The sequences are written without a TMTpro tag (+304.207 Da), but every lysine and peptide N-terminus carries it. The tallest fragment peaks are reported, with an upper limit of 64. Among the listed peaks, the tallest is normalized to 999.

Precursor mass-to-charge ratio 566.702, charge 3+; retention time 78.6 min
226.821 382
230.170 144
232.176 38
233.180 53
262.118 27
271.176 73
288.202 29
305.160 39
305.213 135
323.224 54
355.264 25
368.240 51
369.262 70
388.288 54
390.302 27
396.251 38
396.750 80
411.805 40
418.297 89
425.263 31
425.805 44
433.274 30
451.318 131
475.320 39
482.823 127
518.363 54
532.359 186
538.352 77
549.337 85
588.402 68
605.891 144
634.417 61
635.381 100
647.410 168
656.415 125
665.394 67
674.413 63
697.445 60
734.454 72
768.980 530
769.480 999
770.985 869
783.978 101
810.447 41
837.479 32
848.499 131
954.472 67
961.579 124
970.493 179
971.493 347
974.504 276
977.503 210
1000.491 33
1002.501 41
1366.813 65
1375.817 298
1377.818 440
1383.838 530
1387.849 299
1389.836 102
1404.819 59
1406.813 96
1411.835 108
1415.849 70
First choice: KINVFTVLR, very high
Intensity explained: 17%
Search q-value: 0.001
Protein match: RNA methyltransferase, TrmH family, group 1 (Bd3538, Q6MHK3)
Species: Bdellovibrio bacteriovorus
Order taken from the database: L8-R9
Labelled peaks:
y2-NH3+: 271.176
y2+: 288.202
tag ion: 305.213
b1++: 369.262
b2++: 425.805
b3++: 482.823
b4++: 532.359
b5++: 605.891
y5+: 635.381
b6-H2O++: 647.410
b6++: 656.415
b7-NH3++: 697.445
y6+: 734.454
y7+: 848.499
y8+: 961.579

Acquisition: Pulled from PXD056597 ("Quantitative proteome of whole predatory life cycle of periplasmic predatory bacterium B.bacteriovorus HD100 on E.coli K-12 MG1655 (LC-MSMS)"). This sample is of Bdellovibrio bacteriovorus HD100 origin. Recorded for this sample: strain: HD100 and K-12 MG1655; material: cell pellet; genotype: wild type; medium: Ca/HEPES buffer. Enzymatic digestion was performed using trypsin. MS used: Orbitrap Fusion Lumos.